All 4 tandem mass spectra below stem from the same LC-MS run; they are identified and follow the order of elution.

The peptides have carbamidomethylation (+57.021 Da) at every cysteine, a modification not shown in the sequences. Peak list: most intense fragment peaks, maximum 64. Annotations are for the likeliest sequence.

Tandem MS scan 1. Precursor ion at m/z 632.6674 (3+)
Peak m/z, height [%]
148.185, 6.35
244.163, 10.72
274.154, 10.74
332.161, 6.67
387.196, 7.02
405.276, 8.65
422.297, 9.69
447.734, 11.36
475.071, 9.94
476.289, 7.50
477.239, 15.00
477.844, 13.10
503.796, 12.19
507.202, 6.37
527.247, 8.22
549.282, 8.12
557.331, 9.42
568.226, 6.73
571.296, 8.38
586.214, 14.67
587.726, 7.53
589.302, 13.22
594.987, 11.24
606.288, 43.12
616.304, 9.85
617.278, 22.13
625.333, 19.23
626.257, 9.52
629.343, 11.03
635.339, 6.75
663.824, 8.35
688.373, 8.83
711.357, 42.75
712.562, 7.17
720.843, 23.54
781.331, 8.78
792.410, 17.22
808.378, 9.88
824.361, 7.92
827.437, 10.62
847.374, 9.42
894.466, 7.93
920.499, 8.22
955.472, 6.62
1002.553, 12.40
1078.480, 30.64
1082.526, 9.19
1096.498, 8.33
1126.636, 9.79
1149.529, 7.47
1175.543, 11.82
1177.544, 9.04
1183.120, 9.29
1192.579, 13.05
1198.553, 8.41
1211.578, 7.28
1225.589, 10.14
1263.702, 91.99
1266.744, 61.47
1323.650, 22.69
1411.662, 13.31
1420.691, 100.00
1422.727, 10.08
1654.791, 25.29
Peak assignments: y2 (244.163) | y5 (557.331) | y8 (894.466) | y8²⁺ (447.734) | y13 (1323.650) | y14 (1420.691) | y16 (1654.791) | b4 (476.289) | y12-H2O (1192.579) | b14-NH3²⁺ (711.357) | YAP internal (332.161) | PISGGD internal (527.247)
Likeliest peptide: IKYAPISGGDHAEVDVPK
Estimated confidence: 90%
Alternatives: -
PTMs: none
Molecular formula: C85H134N22O27
Matched intensity: 27%
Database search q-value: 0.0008
Protein: Tenascin (TNC, P24821)
Organism: Homo sapiens

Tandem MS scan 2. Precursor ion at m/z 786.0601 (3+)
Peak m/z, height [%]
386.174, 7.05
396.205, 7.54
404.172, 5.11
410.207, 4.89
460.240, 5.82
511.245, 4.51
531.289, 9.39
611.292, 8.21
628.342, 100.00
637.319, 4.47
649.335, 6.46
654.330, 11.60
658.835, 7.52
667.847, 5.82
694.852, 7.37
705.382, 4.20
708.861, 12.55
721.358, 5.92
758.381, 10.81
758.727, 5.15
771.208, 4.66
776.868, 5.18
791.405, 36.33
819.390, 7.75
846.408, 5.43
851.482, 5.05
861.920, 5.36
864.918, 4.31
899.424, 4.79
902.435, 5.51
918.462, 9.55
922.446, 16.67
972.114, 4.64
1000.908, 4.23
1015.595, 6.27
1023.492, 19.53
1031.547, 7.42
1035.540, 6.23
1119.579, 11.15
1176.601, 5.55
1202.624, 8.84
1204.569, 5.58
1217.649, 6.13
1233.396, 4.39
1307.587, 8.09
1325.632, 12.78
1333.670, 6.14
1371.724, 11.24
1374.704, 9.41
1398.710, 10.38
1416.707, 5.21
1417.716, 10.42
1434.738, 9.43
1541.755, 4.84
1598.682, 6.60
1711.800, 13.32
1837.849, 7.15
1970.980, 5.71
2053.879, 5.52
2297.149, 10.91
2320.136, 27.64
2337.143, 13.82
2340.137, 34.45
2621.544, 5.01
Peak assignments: y5 (531.289) | y6 (628.342) | y7 (791.405) | y7²⁺ (396.205) | y8 (922.446) | y9 (1023.492) | y13 (1325.632) | b7 (819.390) | b7²⁺ (410.207) | b8 (918.462) | b9 (1031.547) | b13 (1333.670) | b14 (1434.738) | b16²⁺ (864.918) | y12-NH3²⁺ (611.292) | y13-H2O (1307.587) | b13-NH3²⁺ (658.835) | b14-H2O (1416.707) | b14-NH3 (1417.716) | b14-H2O²⁺ (708.861) | b16-NH3 (1711.800)
Likeliest peptide: KDLYANNVLSGGTTMYPGIADR
Estimated confidence: 90%
Alternatives: -
PTMs: none
Molecular formula: C102H162N28O34S
Matched intensity: 49%
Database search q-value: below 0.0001

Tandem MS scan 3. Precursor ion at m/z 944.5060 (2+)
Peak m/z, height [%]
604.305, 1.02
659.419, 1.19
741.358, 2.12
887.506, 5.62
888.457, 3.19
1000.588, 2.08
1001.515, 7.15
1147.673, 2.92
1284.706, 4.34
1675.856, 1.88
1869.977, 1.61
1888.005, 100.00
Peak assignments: y6 (659.419) | y8 (887.506) | y9 (1000.588) | y10 (1147.673) | y11 (1284.706) | y14 (1675.856) | b5 (604.305) | b6 (741.358) | b8 (1001.515) | p (1888.005)
Likeliest peptide: VLDFEHFLPMLQTVAK
Estimated confidence: 90%
Alternatives: -
PTMs: none
Molecular formula: C89H138N20O23S
Matched intensity: 96%
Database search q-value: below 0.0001
Protein: Myosin light polypeptide 6 (MYL6, P60660)
Organism: Homo sapiens

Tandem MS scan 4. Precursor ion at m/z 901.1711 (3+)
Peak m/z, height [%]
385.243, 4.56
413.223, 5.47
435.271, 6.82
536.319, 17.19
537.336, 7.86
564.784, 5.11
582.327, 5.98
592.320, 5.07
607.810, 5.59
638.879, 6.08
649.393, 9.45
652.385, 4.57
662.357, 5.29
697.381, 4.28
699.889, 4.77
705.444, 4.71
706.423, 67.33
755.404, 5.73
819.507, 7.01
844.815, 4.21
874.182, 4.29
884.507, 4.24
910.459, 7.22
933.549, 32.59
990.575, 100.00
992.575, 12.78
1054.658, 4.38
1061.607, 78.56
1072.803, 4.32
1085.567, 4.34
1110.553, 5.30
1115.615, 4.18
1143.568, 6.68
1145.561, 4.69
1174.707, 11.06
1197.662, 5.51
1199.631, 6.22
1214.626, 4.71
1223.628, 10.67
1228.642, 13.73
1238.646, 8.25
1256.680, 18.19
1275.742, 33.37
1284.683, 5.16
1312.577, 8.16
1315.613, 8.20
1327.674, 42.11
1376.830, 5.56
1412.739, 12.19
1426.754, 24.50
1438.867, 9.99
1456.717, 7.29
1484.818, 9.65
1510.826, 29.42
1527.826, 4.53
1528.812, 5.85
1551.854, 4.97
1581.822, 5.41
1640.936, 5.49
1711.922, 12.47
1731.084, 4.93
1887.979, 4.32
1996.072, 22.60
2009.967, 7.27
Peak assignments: y3 (435.271) | y4 (536.319) | y5 (649.393) | y6 (706.423) | y7 (819.507) | y8 (933.549) | y9 (990.575) | y10 (1061.607) | y11 (1174.707) | y12 (1275.742) | b6 (582.327) | b11 (1143.568) | b13 (1327.674) | b14 (1426.754) | b15 (1527.826) | b17 (1711.922) | b20 (1996.072) | b12-H2O (1238.646) | b15-H2O²⁺ (755.404) | SLLA internal (385.243)
Likeliest peptide: AKSPPTM[Oxidation]VDSLLAVTLAGNLGLTFLR
Estimated confidence: 99%
Alternatives: -
PTMs: oxidation on M7
Molecular formula: C121H205N31O36S
Matched intensity: 62%
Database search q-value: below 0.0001
Protein: N-acetylmuramoyl-L-alanine amidase (PGLYRP2, Q96PD5)
Organism: Homo sapiens

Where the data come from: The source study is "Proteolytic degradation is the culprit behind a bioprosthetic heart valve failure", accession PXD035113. The sample under study is from Homo sapiens. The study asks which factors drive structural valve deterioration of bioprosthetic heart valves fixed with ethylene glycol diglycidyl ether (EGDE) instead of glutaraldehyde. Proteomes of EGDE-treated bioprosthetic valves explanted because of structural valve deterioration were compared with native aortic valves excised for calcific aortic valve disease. The protease used was trypsin. Tandem mass spectra were obtained on maXis.